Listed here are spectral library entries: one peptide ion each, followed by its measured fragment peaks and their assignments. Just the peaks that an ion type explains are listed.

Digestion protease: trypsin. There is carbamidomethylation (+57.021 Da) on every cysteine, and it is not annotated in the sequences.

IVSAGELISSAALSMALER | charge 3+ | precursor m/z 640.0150
- 488.280|4463 <y4>
- 539.275|5867 <b6-H2O>
- 557.291|4446 <b6>
- 619.318|7775 <y5>
- 670.370|3353 <b7>
- 765.441|2541 <b8-H2O>
- 783.460|2223 <b8>
- 819.425|2521 <y7>
- 890.469|10000 <y8>
- 961.507|7889 <y9>
- 1135.572|8998 <y11>
Confidence in the match: 99%

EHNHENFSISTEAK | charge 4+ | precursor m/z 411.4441
- 120.084|8628 <immonium F>
- 218.151|7827 <y2>
- 249.099|4543 <b2-H2O>
- 267.111|5459 <b2>
- 329.187|4878 <y3-H2O>
- 364.128|1559 <b3-NH3>
- 381.153|6138 <b3>
- 454.686|2040 <b7++>
- 495.199|1593 <NHEN internal>
- 500.196|4287 <b4-H2O>
- 518.210|2505 <b4>
- 535.268|10000 <y5>
- 629.231|1588 <b5-H2O>
- 647.262|1570 <b5>
- 743.286|6123 <b6-H2O>
- 761.305|2729 <b6>
Confidence in the match: 99%